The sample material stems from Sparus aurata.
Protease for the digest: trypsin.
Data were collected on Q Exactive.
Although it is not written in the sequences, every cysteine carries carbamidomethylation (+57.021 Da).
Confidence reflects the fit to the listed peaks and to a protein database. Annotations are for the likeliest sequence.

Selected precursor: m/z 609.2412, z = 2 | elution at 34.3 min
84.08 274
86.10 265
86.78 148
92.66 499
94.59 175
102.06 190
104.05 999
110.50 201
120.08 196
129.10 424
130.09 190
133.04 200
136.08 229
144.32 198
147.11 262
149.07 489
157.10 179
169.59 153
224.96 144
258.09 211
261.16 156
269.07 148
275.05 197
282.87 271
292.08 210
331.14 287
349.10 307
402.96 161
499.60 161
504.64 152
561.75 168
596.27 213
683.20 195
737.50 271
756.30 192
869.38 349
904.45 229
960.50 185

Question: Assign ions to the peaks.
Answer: imm K-NH3 84.08; imm L/I 86.10; imm M 104.05; y1-H2O+ 129.10; y1-NH3+ 130.09; imm C(cam) 133.04; imm Y 136.08; y1+ 147.11; y2+ 261.16; b2+ 292.08; int CGL 331.14; b3+ 349.10; y5+ 596.27; y6+ 756.30; y7+ 869.38

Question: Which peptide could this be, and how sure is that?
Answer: {"MCGLCGDYNK": 0.99}

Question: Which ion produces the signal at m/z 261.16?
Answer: That peak, m/z 261.16, is y2+: the last 2 residues (NK), charge 1+.

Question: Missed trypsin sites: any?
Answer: Missed sites: 0.

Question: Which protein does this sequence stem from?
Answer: Fc gamma binding protein (FCGBP, A0A671TVG4), residues 2525 to 2534.

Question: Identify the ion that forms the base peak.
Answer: The peak at m/z 104.05 is assigned to imm M, which represents the immonium ion of methionine.